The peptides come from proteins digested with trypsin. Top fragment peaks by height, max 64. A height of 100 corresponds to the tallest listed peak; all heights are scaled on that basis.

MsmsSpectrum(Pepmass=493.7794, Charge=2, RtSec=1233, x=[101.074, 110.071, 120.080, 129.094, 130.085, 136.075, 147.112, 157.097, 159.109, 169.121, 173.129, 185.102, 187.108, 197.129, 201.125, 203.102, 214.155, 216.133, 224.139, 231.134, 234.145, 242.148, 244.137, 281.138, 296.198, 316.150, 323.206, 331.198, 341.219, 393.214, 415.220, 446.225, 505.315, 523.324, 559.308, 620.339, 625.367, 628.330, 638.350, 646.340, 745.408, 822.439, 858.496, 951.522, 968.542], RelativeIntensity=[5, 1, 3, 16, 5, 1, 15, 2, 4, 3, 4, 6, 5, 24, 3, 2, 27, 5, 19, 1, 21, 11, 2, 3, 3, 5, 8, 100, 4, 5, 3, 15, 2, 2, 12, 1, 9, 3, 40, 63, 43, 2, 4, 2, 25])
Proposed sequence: QLVSLDPSK
Confidence in the match: 0.99
PTMs: none
Elemental formula: C43H75N11O15
Precursor mass error: -0.2 ppm
Intensity explained: 78%
Backbone bonds with an ion: 8 of 8
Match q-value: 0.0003
Stretches of unproven order: none
Assignments: 147.112 y1, 234.145 y2, 331.198 y3, 446.225 y4, 559.308 y5, 646.340 y6, 745.408 y7, 858.496 y8, 242.148 b2, 341.219 b3, 130.085 y1-NH3, 216.133 y2-H2O, 628.330 y6-H2O, 224.139 b2-H2O, 323.206 b3-H2O, 523.324 b5-H2O, 638.350 b6-H2O, 822.439 b8-H2O, 214.155 a2, 173.129 internal SL-CO, 187.108 internal VS, 201.125 internal SL, 316.150 internal SLD, 415.220 internal VSLD